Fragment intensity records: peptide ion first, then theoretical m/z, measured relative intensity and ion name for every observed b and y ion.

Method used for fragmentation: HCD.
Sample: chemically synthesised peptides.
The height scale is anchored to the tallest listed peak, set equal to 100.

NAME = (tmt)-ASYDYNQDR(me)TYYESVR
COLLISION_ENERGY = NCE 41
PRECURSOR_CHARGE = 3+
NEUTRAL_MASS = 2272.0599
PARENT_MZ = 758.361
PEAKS
175.119 : 100 [y_1]
274.187 : 10 [y_2]
301.207 : 34 [b_1]
361.219 : 42 [y_3]
388.239 : 28 [b_2]
490.262 : 15 [y_4]
544.280 : 15 [y_8 2+]
551.303 : 17 [b_3]
653.325 : 20 [y_5]
666.330 : 100 [b_4]
729.347 : 4 [b_10 2+]
804.376 : 6 [y_12 2+]
810.878 : 3 [b_11 2+]
816.389 : 17 [y_6]
829.393 : 14 [b_5]
917.436 : 19 [y_7]
943.436 : 14 [b_6]
986.937 : 6 [y_15 2+]
1186.521 : 7 [b_8]
END

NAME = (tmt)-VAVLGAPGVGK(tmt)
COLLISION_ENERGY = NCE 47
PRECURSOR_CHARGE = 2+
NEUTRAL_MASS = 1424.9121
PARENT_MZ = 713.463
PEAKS
329.239 : 75 [b_1]
376.276 : 14 [y_1]
400.276 : 100 [b_2]
433.297 : 25 [y_2]
499.344 : 38 [b_3]
532.366 : 4 [y_3]
589.387 : 6 [y_4]
612.428 : 10 [b_4]
669.450 : 18 [b_5]
686.440 : 29 [y_5]
740.487 : 5 [b_6]
757.477 : 3 [y_6]
814.498 : 4 [y_7]
927.582 : 2 [y_8]
END

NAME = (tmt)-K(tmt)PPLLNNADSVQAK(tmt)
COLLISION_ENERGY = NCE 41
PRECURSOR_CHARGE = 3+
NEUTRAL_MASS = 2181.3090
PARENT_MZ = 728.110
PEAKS
294.218 : 22 [b_1 2+]
342.744 : 25 [b_2 2+]
376.276 : 54 [y_1]
391.270 : 5 [b_3 2+]
447.313 : 74 [y_2]
447.812 : 75 [b_4 2+]
504.355 : 34 [b_5 2+]
561.376 : 45 [b_6 2+]
575.371 : 55 [y_3]
587.428 : 100 [b_1]
618.397 : 33 [b_7 2+]
653.916 : 8 [b_8 2+]
674.440 : 16 [y_4]
684.481 : 4 [b_2]
711.429 : 25 [b_9 2+]
754.945 : 7 [b_10 2+]
761.472 : 31 [y_5]
798.451 : 6 [y_13 2+]
804.480 : 1 [b_11 2+]
876.499 : 20 [y_6]
894.618 : 10 [b_4]
947.536 : 9 [y_7]
1007.702 : 4 [b_5]
1061.579 : 6 [y_8]
1121.745 : 2 [b_6]
1175.622 : 6 [y_9]
1235.788 : 1 [b_7]
1288.706 : 2 [y_10]
1498.843 : 1 [y_12]
1595.895 : 2 [y_13]
END

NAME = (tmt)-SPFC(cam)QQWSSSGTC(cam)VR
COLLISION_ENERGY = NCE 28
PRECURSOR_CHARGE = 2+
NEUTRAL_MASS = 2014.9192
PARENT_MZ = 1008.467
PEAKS
175.119 : 26 [y_1]
274.187 : 6 [y_2]
317.202 : 100 [b_1]
434.218 : 5 [y_3]
561.323 : 11 [b_3]
592.287 : 6 [y_5]
679.319 : 11 [y_6]
721.354 : 9 [b_4]
766.351 : 10 [y_7]
849.413 : 11 [b_5]
850.369 : 30 [y_14 2+]
853.383 : 25 [y_8]
977.471 : 32 [b_6]
1039.463 : 20 [y_9]
1163.551 : 8 [b_7]
1167.521 : 6 [y_10]
1250.583 : 4 [b_8]
1295.580 : 5 [y_11]
1699.732 : 11 [y_14]
END

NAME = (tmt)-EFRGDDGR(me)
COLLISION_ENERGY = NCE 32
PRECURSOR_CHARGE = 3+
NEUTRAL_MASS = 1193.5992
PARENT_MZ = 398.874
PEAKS
189.135 : 24 [y_1]
246.156 : 100 [y_2]
331.695 : 17 [b_3 2+]
359.213 : 50 [b_1]
360.206 : 5 [b_4 2+]
361.183 : 39 [y_3]
417.719 : 24 [b_5 2+]
418.704 : 66 [y_7 2+]
475.232 : 61 [b_6 2+]
476.210 : 9 [y_4]
503.743 : 12 [b_7 2+]
506.281 : 17 [b_2]
533.231 : 41 [y_5]
END

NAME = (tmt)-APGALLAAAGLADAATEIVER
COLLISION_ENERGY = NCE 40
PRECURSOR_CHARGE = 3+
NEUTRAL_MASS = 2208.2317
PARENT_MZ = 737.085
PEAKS
175.119 : 19 [y_1]
301.207 : 11 [b_1]
304.162 : 6 [y_2]
403.230 : 5 [y_3]
455.282 : 2 [b_3]
516.314 : 13 [y_4]
526.319 : 26 [b_4]
639.403 : 100 [b_5]
645.357 : 6 [y_5]
746.404 : 14 [y_6]
752.487 : 25 [b_6]
817.441 : 16 [y_7]
823.524 : 18 [b_7]
888.479 : 27 [y_8]
894.561 : 10 [b_8]
965.598 : 7 [b_9]
1003.505 : 27 [y_9]
1022.620 : 13 [b_10]
1074.543 : 32 [y_10]
1187.627 : 6 [y_11]
1244.648 : 19 [y_12]
1315.685 : 8 [y_13]
1386.722 : 2 [y_14]
END

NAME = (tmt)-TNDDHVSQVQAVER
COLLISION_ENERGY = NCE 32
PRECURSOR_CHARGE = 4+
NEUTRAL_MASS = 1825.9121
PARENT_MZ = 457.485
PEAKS
175.119 : 43 [y_1]
304.162 : 33 [y_2]
403.230 : 43 [y_3]
456.225 : 8 [b_6 2+]
474.267 : 100 [y_4]
499.741 : 6 [b_7 2+]
563.770 : 12 [b_8 2+]
602.326 : 50 [y_5]
613.304 : 21 [b_9 2+]
677.333 : 5 [b_10 2+]
701.394 : 10 [y_6]
829.453 : 5 [y_7]
END

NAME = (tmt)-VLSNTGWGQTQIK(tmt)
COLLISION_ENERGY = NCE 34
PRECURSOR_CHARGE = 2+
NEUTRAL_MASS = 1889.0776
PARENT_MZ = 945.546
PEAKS
329.239 : 100 [b_1]
376.276 : 97 [y_1]
442.323 : 62 [b_2]
489.360 : 42 [y_2]
529.355 : 32 [b_3]
617.418 : 24 [y_3]
643.398 : 35 [b_4]
718.466 : 35 [y_4]
744.445 : 28 [b_5]
801.467 : 29 [b_6]
846.525 : 10 [y_5]
903.546 : 48 [y_6]
987.546 : 26 [b_7]
1044.568 : 13 [b_8]
1089.625 : 15 [y_7]
1146.647 : 33 [y_8]
1172.626 : 21 [b_9]
1247.695 : 22 [y_9]
1273.674 : 8 [b_10]
1361.737 : 9 [y_10]
1401.732 : 17 [b_11]
1448.770 : 26 [y_11]
1514.816 : 9 [b_12]
1561.854 : 21 [y_12]
END

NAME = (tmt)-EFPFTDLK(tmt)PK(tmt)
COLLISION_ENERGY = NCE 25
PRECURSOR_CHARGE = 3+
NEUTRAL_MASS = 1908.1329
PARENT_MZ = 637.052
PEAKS
359.213 : 7 [b_1]
376.276 : 1 [y_1]
415.797 : 3 [y_3 2+]
472.339 : 100 [y_4 2+]
473.328 : 20 [y_2]
506.281 : 7 [b_2]
529.852 : 2 [y_5 2+]
580.376 : 1 [y_6 2+]
702.437 : 12 [y_8 2+]
718.913 : 25 [b_8 2+]
775.971 : 8 [y_9 2+]
966.477 : 30 [b_6]
END

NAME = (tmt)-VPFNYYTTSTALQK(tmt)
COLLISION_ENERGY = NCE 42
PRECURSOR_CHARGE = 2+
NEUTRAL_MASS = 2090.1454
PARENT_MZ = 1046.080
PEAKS
329.239 : 100 [b_1]
376.276 : 49 [y_1]
426.291 : 5 [b_2]
504.334 : 28 [y_2]
573.360 : 5 [b_3]
617.418 : 16 [y_3]
687.403 : 12 [b_4]
688.456 : 9 [y_4]
789.503 : 6 [y_5]
850.466 : 6 [b_5]
876.535 : 7 [y_6]
977.583 : 4 [y_7]
1013.529 : 2 [b_6]
1078.631 : 4 [y_8]
1241.694 : 2 [y_9]
END

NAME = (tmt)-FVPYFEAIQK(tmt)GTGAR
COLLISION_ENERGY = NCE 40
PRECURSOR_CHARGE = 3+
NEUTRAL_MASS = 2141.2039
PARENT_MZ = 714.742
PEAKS
175.119 : 18 [y_1]
246.156 : 2 [y_2]
303.178 : 4 [y_3]
377.239 : 100 [b_1]
404.225 : 3 [y_4]
409.756 : 3 [y_6 2+]
461.247 : 13 [y_5]
473.785 : 5 [y_7 2+]
476.307 : 78 [b_2]
530.327 : 3 [y_8 2+]
565.846 : 14 [y_9 2+]
573.360 : 3 [b_3]
630.367 : 4 [y_10 2+]
703.901 : 8 [y_11 2+]
736.423 : 27 [b_4]
785.433 : 6 [y_12 2+]
818.505 : 4 [y_6]
833.959 : 50 [y_13 2+]
841.490 : 1 [b_10 2+]
883.492 : 14 [b_5]
946.563 : 7 [y_7]
949.035 : 1 [b_13 2+]
984.553 : 4 [b_14 2+]
1012.534 : 8 [b_6]
1059.647 : 5 [y_8]
1083.571 : 6 [b_7]
1130.684 : 7 [y_9]
1196.655 : 2 [b_8]
1259.727 : 4 [y_10]
1406.795 : 4 [y_11]
1569.859 : 2 [y_12]
1666.911 : 6 [y_13]
END

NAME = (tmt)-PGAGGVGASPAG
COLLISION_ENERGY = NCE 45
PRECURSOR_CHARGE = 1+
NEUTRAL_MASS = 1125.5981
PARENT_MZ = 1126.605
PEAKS
244.129 : 21 [y_3]
327.223 : 6 [b_1]
384.244 : 100 [b_2]
455.282 : 65 [b_3]
512.303 : 82 [b_4]
569.324 : 100 [b_5]
668.393 : 31 [b_6]
725.414 : 48 [b_7]
796.451 : 10 [b_8]
END

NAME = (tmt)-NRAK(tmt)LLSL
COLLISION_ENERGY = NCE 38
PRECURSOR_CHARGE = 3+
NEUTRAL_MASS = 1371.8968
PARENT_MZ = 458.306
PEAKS
132.102 : 67 [y_1]
219.134 : 100 [y_2]
250.661 : 33 [b_2 2+]
344.213 : 19 [b_1]
464.808 : 14 [b_4 2+]
521.350 : 33 [b_5 2+]
571.351 : 19 [b_3]
577.892 : 24 [b_6 2+]
802.560 : 14 [y_5]
873.597 : 14 [y_6]
END